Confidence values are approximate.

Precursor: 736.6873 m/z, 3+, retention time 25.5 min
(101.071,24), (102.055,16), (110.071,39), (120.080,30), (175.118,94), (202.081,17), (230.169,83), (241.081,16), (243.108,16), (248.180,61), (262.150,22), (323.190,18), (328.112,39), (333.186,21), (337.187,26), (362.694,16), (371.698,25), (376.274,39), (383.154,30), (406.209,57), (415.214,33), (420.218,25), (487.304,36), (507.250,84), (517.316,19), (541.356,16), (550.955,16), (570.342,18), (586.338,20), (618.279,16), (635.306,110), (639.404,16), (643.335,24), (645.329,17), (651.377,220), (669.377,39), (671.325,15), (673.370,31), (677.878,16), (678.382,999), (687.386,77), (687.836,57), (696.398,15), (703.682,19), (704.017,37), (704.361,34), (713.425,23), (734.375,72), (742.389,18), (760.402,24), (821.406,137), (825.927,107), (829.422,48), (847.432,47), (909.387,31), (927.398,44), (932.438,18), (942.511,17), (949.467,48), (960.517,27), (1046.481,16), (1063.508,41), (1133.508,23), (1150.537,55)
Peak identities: 175.118 -> y(1) +R | 262.150 -> y(2) +S | 333.186 -> y(3) +A | 420.218 -> y(4) +S | 507.250 -> y(5) +S | 635.306 -> y(6) +Q | 734.375 -> y(7) +V | 821.406 -> y(8) +S | 949.467 -> y(9) +Q | 1063.508 -> y(10) +N | 1150.537 -> y(11) +S | 517.316 -> b(3) +(+229.16)-SSL | 618.279 -> y(6)-17 | 932.438 -> y(9)-17 | 1046.481 -> y(10)-17 | 1133.508 -> y(11)-17 | 586.338 -> b(4)-98 | 673.370 -> b(5)-98 | 760.402 -> b(6)-98 | 847.432 -> b(7)-98 | 927.398 -> b(7)-18 | 960.517 -> b(8)-98 | 704.017 -> parent-98^3 | 101.071 -> Q immonium | 230.169 -> whole tag
Matches:
1. (+229.16)-SSLS(+79.97)SSSLSNQSVQSSASR (weak, 55%)
2. (+229.16)-SSLSS(+79.97)SSLSNQSVQSSASR (very weak, 30%)
From protein: CREB-regulated transcription coactivator 2 (crtc2, E7FDT8)
Residues: 370-388
Precursor neutral mass: 2207.040 Da

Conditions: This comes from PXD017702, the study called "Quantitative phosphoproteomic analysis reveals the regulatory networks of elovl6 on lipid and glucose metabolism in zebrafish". The sample analysed here came from Danio rerio. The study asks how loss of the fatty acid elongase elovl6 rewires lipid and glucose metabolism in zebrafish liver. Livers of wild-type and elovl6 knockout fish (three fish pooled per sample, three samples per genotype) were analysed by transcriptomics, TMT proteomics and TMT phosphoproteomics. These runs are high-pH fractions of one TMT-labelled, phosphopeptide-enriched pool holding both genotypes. Conditions of this sample: material: liver; extract: IMAC phosphopeptide enrichment; tmt mix: wild type and elovl6 knockout livers. The proteins were cleaved with trypsin. Recorded with HCD fragmentation (instrument: Q Exactive Plus).